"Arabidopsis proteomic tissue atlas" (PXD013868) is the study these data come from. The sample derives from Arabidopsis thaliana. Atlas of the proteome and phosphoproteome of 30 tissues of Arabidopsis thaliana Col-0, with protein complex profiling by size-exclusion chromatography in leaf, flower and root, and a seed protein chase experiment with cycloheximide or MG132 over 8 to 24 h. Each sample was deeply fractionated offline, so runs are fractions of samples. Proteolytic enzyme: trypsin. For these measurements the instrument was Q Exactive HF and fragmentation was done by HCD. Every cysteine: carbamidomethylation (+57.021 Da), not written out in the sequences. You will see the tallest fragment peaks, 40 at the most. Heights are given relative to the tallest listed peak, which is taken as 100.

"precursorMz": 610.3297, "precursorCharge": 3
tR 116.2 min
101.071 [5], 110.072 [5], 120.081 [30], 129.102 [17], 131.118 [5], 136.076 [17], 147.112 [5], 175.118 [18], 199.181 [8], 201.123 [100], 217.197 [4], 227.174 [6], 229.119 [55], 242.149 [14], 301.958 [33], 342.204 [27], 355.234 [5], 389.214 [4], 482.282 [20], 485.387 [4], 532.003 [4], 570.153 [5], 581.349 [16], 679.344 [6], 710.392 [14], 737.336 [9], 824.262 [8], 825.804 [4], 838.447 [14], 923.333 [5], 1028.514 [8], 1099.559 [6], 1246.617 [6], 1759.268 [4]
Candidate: DIILQFAW(+3.99)QEVGHLR
Confidence: probable, 90%
Formula: C84H129N23O23
Mass error: +2.2 ppm
Matched intensity: 75%
Bond coverage: 10 of 14
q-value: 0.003
Residues the ladder does not order: D1-I2, L4-Q5, G12-L14
Peak annotations: {"175.118": "y1", "482.282": "y4", "581.349": "y5", "710.392": "y6", "838.447": "y7", "1028.514": "y8", "1099.559": "y9", "1246.617": "y10", "229.119": "b2", "342.204": "b3", "679.344": "y11-17(2+)", "201.123": "a2", "199.181": "internal II-28", "227.174": "internal II", "242.149": "internal LQ", "355.234": "internal ILQ", "389.214": "internal LQF", "101.071": "immonium Q", "110.072": "immonium H", "120.081": "immonium F"}